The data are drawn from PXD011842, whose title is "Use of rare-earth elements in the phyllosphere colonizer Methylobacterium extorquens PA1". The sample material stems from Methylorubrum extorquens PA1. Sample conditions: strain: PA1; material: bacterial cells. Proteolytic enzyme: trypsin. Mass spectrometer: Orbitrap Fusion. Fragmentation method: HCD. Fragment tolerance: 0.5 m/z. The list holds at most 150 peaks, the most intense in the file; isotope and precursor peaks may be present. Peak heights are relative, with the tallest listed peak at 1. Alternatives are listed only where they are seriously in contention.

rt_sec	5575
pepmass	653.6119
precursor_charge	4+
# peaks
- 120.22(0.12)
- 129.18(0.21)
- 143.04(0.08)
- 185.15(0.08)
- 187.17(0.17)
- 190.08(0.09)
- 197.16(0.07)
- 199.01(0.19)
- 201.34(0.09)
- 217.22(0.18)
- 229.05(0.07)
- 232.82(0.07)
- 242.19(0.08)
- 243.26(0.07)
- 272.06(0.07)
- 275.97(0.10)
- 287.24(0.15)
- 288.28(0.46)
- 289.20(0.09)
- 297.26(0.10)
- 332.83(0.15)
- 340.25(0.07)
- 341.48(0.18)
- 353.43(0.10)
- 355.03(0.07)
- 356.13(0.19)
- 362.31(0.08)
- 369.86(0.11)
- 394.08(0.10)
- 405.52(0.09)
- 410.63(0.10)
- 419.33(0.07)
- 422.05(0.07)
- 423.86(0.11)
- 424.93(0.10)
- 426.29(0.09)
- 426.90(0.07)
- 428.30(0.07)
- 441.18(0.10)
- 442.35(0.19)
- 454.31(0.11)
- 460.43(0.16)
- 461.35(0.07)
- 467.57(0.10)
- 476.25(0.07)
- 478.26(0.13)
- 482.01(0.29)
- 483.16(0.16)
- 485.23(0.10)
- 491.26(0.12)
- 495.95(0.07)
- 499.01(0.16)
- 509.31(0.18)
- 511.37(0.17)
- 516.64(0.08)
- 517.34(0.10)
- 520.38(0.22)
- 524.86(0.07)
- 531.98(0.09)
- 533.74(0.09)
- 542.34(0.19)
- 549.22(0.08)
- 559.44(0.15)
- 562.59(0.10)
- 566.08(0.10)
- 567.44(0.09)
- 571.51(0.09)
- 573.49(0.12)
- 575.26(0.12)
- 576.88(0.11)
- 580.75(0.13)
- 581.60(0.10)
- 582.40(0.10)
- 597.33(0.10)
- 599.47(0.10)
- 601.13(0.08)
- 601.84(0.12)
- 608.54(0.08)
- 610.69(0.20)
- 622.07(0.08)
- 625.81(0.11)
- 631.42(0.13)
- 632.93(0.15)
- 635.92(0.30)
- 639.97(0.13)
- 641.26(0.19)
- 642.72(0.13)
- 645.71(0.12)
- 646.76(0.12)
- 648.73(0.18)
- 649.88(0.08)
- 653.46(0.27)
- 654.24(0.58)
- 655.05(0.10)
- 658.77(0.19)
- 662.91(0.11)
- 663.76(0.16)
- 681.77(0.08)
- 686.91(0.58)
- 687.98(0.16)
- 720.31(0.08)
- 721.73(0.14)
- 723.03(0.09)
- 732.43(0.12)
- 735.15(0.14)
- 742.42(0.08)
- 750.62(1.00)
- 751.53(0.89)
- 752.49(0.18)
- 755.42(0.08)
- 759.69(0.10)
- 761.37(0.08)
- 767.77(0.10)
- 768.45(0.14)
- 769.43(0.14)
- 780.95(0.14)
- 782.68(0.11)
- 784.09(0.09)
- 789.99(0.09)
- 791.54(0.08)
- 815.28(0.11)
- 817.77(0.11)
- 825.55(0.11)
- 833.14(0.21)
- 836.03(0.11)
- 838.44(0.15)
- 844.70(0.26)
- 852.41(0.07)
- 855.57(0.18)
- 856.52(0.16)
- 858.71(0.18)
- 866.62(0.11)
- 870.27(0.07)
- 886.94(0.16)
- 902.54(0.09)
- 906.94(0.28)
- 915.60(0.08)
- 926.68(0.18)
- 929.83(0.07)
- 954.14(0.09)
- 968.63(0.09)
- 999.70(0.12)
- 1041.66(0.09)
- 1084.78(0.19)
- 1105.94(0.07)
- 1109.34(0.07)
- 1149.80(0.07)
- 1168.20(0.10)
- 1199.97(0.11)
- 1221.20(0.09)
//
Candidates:
1. LKVLQSLDTLGAGFQLASHDLDIR selected as M+1 (prob. 85%)
2. other (prob. 15%)
Molecular formula: C116H192N32O36
Calculated mass: 2609.4177 Da
Bond coverage: 8 of 23
From protein: Transcription-repair-coupling factor (mfd, A0AAX3WE50)
Protein positions: 975-998
Taxon: Methylorubrum extorquens
Neutral mass: 2610.418 Da (M+1 peak)
Marked peaks: 120.22 F immonium; 242.19 b2; 288.28 y2; 428.30 y7++; 454.31 b4; 582.40 b5; 631.42 y5; 750.62 y14++; 768.45 y6; 855.57 y7